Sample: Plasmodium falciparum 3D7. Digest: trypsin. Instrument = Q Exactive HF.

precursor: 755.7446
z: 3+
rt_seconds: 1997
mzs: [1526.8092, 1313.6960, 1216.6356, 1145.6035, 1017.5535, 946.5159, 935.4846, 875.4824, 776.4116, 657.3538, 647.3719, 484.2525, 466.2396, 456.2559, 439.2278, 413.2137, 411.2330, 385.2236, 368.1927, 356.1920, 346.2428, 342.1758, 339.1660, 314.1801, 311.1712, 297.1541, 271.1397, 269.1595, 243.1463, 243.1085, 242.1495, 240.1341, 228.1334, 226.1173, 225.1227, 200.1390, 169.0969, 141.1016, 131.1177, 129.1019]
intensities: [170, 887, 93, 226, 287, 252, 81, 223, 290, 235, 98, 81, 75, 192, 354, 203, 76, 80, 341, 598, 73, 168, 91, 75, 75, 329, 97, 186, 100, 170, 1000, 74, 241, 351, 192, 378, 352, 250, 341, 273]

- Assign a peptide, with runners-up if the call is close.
  LQNIGGGVAAAPAGAAAVETAEAKK
ID confidence: 0.99

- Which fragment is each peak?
  346.2428: y3, 647.3719: y6, 776.4116: y7, 875.4824: y8, 946.5159: y9, 1017.5535: y10, 1145.6035: y12, 1216.6356: y13, 1313.6960: y14, 657.3538: y14²⁺, 1526.8092: y17, 242.1495: b2, 356.1920: b3, 129.1019: y1-H2O, 225.1227: b2-NH3, 339.1660: b3-NH3, 935.4846: b11-NH3, 141.1016: internal-AP-CO, 169.0969: internal-AP, 200.1390: internal-AK, 226.1173: internal-PAG, 228.1334: internal-NI, 240.1341: internal-AAP, 243.1085: internal-QN, 271.1397: internal-GGGV, 297.1541: internal-APAG, 311.1712: internal-AAAP, 342.1758: internal-NIGG, 368.1927: internal-PAGAA, 413.2137: internal-QNIG, 439.2278: internal-PAGAAA

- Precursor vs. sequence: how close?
  Against the calculated m/z of 755.7448, the error is -0.2 ppm.

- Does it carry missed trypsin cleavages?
  It contains 1, located after K24.